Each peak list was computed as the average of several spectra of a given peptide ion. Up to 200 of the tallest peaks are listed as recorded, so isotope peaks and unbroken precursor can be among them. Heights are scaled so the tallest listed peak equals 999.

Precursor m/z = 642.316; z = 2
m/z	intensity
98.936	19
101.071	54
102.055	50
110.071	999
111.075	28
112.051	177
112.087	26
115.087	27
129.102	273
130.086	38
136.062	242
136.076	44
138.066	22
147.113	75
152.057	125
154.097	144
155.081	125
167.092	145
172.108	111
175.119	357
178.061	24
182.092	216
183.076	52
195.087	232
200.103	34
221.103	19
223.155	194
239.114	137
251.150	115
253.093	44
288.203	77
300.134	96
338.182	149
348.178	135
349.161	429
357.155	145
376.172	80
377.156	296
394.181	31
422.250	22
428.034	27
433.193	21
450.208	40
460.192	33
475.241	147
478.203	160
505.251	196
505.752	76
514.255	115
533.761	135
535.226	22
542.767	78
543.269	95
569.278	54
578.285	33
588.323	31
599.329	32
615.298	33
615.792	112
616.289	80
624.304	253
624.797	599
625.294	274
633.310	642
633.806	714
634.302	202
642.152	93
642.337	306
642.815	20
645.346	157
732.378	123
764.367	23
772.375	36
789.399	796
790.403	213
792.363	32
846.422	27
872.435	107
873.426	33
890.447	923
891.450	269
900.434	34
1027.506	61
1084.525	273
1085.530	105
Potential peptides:
#1 QAGHTGSGLHYR, 0.99
Mods: none
Molecular formula: C54H82N20O17
Bonds covered: 11 of 11
Species: Escherichia coli
Order not fixed by the main ion series: none
Assigned peaks: 101.07 [a1], 110.07 [imm. H], 111.08 [imm. H isotope], 112.09 [imm. R-NH3], 136.08 [imm. Y], 167.09 [internal GH-CO], 172.11 [a2], 175.12 [y1], 182.09 [b2-H2O], 183.08 [b2-NH3], 195.09 [internal GH], 200.10 [b2], 223.16 [internal LH-CO], 239.11 [b3-H2O], 251.15 [internal LH], 338.18 [y2], 376.17 [b4-H2O], 377.16 [b4-NH3], 394.18 [b4], 475.24 [y3], 478.20 [b5-NH3], 505.25 [y9-H2O++], 505.75 [y9-H2O++ isotope], 514.26 [y9++], 533.76 [y10-H2O++], 535.23 [b6-NH3], 542.77 [y10++], 543.27 [y10++ isotope], 569.28 [y11-H2O++], 578.29 [y11++], 588.32 [y4], 633.31 [precursor-H2O++], 633.81 [precursor-NH3++], 634.30 [precursor-NH3++ isotope], 645.35 [y5], 732.38 [y6], 772.38 [y7-NH3], 789.40 [y7], 790.40 [y7 isotope], 792.36 [b9-NH3], 872.44 [y8-H2O], 873.43 [y8-NH3], 890.45 [y8], 891.45 [y8 isotope], 1027.51 [y9], 1084.53 [y10], 1085.53 [y10 isotope]

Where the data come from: Organism of origin: Escherichia coli. Note that fragmentation was by HCD.